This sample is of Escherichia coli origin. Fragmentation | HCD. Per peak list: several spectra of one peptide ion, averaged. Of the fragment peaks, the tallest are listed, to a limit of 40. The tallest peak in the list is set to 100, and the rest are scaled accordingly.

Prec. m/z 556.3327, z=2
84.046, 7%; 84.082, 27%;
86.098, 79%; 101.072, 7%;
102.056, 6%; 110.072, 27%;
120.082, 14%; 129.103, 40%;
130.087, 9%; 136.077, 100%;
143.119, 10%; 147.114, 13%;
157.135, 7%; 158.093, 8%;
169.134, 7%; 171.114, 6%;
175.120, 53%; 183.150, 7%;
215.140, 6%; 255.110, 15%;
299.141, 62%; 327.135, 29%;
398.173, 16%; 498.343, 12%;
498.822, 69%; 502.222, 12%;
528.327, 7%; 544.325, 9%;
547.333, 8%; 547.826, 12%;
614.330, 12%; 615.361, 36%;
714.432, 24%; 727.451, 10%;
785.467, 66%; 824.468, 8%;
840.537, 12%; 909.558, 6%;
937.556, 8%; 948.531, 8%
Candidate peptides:
1. DRLTQPLLR	near certain
Modified residues: none | Calculated mass: 1110.6509 Da | Explained intensity: 37% | Bonds covered: 6 of 8 | Protein match: Periplasmic nitrate reductase (napA, P33937) | Residues: 95-103 | Taxon: Escherichia coli
Fragment ions: imm. Q-NH3 at 84.046 | imm. L/I at 86.098 | imm. Q at 101.072 | y(1)-NH3 at 158.093 | y(1) at 175.120 | b(2)-NH3 at 255.110 | y(4) at 498.343 | y(8)(2+) at 498.822 | precursor-H2O(2+) at 547.333 | precursor-NH3(2+) at 547.826 | b(5) at 614.330 | y(6) at 727.451 | b(7) at 824.468 | y(7) at 840.537 | a(8) at 909.558 | b(8) at 937.556